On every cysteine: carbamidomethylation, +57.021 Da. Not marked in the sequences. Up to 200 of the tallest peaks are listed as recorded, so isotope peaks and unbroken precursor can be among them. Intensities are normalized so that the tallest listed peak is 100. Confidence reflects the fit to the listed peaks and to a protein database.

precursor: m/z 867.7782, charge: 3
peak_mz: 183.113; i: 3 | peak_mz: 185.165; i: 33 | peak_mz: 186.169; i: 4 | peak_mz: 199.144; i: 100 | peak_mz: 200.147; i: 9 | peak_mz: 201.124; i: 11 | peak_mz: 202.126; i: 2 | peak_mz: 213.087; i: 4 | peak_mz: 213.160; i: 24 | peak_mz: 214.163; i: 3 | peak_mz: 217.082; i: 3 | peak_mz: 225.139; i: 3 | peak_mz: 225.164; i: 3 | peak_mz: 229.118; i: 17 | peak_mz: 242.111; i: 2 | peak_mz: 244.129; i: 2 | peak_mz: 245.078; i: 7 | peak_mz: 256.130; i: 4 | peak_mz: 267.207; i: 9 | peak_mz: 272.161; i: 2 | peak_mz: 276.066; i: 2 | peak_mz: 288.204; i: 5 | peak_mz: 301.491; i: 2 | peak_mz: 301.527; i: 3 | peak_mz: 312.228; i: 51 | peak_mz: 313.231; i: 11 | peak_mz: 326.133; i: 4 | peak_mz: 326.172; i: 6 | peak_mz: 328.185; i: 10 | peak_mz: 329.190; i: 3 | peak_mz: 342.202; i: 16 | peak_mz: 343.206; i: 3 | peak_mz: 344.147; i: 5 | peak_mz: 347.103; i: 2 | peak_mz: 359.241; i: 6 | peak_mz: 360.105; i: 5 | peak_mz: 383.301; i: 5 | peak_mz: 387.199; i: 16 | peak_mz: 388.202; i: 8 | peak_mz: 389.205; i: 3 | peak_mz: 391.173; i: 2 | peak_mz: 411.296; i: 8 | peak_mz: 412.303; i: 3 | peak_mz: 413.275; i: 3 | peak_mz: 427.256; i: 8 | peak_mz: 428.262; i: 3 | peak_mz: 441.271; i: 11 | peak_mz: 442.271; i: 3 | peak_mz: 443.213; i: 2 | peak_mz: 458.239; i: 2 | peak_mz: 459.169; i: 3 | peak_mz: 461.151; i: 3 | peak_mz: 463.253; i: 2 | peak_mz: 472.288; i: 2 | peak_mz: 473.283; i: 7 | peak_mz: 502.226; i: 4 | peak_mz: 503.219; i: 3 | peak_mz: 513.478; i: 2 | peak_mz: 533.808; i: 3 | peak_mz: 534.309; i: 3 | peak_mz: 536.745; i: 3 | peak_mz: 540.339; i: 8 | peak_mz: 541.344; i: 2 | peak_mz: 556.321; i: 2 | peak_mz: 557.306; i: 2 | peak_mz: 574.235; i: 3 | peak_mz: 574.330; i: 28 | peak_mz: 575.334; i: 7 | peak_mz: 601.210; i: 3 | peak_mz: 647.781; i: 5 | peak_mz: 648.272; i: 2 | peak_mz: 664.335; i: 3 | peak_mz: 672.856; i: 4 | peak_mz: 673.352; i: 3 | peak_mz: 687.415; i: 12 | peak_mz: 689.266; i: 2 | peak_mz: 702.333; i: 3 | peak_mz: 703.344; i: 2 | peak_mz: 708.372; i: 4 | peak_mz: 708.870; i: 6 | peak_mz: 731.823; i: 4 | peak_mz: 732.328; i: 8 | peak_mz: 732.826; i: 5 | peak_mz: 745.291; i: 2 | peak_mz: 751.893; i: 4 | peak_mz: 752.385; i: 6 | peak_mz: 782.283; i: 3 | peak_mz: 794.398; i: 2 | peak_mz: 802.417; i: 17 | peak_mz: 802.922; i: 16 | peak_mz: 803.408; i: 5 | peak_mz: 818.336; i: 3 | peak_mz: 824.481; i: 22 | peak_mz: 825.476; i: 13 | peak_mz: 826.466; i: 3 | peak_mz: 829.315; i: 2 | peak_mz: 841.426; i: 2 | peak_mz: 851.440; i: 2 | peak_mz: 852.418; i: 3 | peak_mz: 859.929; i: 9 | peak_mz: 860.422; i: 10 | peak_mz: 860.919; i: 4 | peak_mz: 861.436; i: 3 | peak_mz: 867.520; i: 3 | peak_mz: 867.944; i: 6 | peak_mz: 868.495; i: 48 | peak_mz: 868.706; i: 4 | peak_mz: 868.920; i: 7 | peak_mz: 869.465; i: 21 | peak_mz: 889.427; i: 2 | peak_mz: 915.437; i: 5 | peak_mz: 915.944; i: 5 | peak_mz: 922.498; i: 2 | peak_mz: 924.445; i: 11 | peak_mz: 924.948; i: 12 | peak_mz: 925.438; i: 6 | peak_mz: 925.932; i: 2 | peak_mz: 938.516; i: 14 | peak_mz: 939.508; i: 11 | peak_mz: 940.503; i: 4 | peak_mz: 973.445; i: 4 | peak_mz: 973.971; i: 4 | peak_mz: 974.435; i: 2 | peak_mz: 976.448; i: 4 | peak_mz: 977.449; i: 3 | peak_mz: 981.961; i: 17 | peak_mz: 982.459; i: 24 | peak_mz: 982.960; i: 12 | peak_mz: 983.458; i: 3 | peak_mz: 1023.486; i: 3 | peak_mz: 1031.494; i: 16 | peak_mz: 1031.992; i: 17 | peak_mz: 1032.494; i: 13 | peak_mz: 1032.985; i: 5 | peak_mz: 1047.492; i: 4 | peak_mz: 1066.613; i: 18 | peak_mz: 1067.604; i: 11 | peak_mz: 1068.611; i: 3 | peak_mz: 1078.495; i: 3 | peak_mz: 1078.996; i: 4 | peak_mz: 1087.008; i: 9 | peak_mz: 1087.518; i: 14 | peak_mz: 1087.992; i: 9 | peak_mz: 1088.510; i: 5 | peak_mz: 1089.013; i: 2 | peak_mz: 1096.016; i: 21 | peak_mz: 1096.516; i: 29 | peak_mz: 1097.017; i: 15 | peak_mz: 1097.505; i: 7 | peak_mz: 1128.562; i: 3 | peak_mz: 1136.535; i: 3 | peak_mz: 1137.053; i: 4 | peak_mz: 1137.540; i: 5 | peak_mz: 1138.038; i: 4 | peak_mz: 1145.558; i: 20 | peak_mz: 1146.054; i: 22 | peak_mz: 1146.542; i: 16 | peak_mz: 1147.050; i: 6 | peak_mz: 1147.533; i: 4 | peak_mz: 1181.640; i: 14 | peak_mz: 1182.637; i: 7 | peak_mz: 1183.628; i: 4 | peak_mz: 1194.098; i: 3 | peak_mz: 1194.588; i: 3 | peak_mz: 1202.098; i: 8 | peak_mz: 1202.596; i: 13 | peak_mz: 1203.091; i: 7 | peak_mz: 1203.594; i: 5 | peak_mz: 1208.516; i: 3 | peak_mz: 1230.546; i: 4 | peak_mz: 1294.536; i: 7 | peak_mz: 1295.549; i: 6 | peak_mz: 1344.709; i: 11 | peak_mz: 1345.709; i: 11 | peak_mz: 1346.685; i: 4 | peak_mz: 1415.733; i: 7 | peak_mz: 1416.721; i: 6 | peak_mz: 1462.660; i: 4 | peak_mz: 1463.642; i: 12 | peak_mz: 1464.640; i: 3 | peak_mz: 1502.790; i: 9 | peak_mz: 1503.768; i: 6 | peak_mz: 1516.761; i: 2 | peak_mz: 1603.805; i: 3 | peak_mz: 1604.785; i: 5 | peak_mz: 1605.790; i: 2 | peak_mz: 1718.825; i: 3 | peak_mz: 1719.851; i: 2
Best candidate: VVIVEVDEDTSAYDKNHITNAIR 99%
Modifications: none
Calculated monoisotopic mass: 2600.3082 Da
Error: +1.8 ppm
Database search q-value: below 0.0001
Observed mass: 2600.313 Da
Order taken from the database: I22-R23
Fragment assignments:
internal VI-28: 185.165
internal VI-28 iso1: 186.169
b2: 199.144
b2 iso1: 200.147
internal VE-28: 201.124
internal VE-28 iso1: 202.126
internal VI: 213.160
internal VI iso1: 214.163
internal DT: 217.082
internal VE: 229.118
internal DK: 244.129
internal DE: 245.078
y2: 288.204
b3: 312.228
b3 iso1: 313.231
internal EVD-18: 326.133
internal VEV: 328.185
internal VEV iso1: 329.190
internal IVE: 342.202
internal IVE iso1: 343.206
internal EVD: 344.147
y3: 359.241
internal DED: 360.105
a4: 383.301
b4: 411.296
b4 iso1: 412.303
internal VIVE: 441.271
internal VIVE iso1: 442.271
internal VEVD: 443.213
internal VDED: 459.169
internal DEDT: 461.151
y4: 473.283
y9^2: 533.808
y9^2 iso1: 534.309
b5: 540.339
b5 iso1: 541.344
y5-18: 556.321
y5-17: 557.306
y5: 574.330
y5 iso1: 575.334
y11-17^2: 664.335
y11^2: 672.856
y11^2 iso1: 673.352
y6: 687.415
y12^2: 708.372
y12^2 iso1: 708.870
y13^2: 751.893
y14^2: 802.417
y14^2 iso1: 802.922
y7: 824.481
y15^2: 859.929
b16^2: 889.427
y16-18^2: 915.437
y16-18^2 iso1: 915.944
y16^2: 924.445
y16^2 iso1: 924.948
y8: 938.516
y17-17^2: 973.445
y17^2: 981.961
y17^2 iso1: 982.459
y17^2 iso2: 982.960
y17^2 iso3: 983.458
y18^2: 1031.494
y18^2 iso1: 1031.992
y18^2 iso2: 1032.494
y9: 1066.613
y19-18^2: 1087.008
y19-17^2: 1087.518
y19^2: 1096.016
y19^2 iso1: 1096.516
y19^2 iso2: 1097.017
y20-18^2: 1136.535
y20-17^2: 1137.053
y20^2: 1145.558
y20^2 iso1: 1146.054
y10: 1181.640
y10 iso1: 1182.637
y21^2: 1202.098
y21^2 iso1: 1202.596
y21^2 iso2: 1203.091
y21^2 iso3: 1203.594
y11: 1344.709
y11 iso1: 1345.709
y12: 1415.733
y13: 1502.790
y14: 1603.805
y15: 1718.825

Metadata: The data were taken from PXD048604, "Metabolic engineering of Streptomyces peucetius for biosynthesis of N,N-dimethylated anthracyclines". The sample was sourced from Streptomyces peucetius subsp. caesius. Biomass lysed in SDS buffer, chloroform-methanol precipitation, RapiGest, DTT/iodoacetamide, trypsin digestion, StageTip C18 desalting; nanoLC (HSS T3 C18) on Q Exactive HF, positive DDA, MaxQuant LFQ. The sample was digested using trypsin. The fragmentation method was HCD, and the measurements were made on Q Exactive HF.